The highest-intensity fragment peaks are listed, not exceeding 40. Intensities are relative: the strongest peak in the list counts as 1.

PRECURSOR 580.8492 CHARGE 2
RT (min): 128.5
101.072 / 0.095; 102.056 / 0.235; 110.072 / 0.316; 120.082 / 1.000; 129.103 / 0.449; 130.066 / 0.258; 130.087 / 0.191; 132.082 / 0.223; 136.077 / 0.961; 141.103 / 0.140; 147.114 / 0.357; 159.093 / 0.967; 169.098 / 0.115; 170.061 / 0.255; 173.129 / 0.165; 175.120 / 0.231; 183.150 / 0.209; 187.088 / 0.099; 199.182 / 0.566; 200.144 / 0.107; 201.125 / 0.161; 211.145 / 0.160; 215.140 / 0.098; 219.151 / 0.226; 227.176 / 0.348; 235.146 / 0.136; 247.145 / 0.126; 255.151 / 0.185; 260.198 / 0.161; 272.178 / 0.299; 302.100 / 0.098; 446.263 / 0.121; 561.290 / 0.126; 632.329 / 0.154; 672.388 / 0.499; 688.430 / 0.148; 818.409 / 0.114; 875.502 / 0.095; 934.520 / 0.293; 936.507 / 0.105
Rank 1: LLYVPTWLR
Posterior probability: 85%
Mods: none
Calculated monoisotopic mass: 1159.6754 Da
Precursor mass error: +7.3 ppm
Cleavages seen: 3 of 8
Residues the ladder does not order: Y3-V4, P5-L8
Marked peaks: 136.08 Imm-Y; 159.09 Imm-W; 175.12 y1; 199.18 a2; 227.18 b2; 672.39 y5; 934.52 y7

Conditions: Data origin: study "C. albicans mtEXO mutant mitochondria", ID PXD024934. Material from Candida albicans was analysed. Conditions of this sample: material: isolated mitochondria; extract: FASP trypsin digest. Enzyme: trypsin. Acquisition details: instrument LTQ Orbitrap Elite, fragmentation HCD.